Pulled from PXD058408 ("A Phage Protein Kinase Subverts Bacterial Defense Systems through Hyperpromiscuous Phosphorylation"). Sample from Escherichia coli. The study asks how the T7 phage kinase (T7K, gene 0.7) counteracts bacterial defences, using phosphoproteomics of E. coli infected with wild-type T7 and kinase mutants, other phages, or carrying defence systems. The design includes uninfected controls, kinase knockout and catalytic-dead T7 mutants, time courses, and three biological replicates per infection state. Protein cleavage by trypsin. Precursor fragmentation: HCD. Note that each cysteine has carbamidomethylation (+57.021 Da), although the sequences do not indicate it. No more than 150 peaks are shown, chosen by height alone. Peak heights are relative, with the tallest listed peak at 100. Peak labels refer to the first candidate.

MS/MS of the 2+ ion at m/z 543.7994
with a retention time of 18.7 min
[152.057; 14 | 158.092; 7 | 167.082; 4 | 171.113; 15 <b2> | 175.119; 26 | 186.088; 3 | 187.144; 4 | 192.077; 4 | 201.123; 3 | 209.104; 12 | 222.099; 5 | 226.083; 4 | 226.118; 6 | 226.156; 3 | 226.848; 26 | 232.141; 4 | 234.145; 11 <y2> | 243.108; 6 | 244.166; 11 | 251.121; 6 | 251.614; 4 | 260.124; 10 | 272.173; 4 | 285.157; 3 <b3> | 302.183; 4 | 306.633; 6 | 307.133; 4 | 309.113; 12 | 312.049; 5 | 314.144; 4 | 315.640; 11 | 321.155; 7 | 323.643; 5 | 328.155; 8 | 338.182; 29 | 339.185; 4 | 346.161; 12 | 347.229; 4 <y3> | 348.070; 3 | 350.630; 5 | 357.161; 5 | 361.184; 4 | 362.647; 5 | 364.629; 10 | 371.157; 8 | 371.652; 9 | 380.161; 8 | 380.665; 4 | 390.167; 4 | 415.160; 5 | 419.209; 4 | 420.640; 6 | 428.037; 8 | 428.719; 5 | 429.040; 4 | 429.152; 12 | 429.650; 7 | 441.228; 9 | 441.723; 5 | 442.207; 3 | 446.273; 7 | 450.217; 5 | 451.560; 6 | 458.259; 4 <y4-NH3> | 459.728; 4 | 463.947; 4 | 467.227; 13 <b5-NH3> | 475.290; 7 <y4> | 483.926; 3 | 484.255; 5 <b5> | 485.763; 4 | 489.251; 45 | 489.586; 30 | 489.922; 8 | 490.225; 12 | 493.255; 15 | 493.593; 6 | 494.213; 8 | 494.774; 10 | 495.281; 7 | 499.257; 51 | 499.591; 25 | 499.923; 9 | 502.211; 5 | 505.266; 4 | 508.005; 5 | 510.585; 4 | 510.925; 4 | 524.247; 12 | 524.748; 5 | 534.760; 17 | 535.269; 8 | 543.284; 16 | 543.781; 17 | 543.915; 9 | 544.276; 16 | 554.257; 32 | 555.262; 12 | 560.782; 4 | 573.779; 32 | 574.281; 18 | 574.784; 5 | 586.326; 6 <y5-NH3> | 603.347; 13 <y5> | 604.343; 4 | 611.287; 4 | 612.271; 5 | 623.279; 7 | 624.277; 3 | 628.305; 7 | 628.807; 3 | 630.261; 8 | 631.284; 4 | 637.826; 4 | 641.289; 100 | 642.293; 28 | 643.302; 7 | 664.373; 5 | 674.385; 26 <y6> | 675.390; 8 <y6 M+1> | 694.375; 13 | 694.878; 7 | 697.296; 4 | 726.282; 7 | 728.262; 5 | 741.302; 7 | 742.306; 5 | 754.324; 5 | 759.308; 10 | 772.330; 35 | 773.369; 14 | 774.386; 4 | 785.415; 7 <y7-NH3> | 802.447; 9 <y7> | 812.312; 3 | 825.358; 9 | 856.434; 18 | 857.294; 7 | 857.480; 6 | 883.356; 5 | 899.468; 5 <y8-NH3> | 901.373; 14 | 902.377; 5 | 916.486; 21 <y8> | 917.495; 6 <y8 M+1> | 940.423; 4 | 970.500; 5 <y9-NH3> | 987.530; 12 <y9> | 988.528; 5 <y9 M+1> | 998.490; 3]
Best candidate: VANQAQQLSK
Assignment confidence: 0.90
Elemental formula: C45H79N15O16; Calculated monoisotopic mass: 1085.5829 Da; Error: +1.2 ppm; Share of listed intensity explained: 13%; Bonds covered: 8 of 9; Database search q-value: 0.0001; Precursor neutral mass: 1085.584 Da; Order taken from the database: S9-K10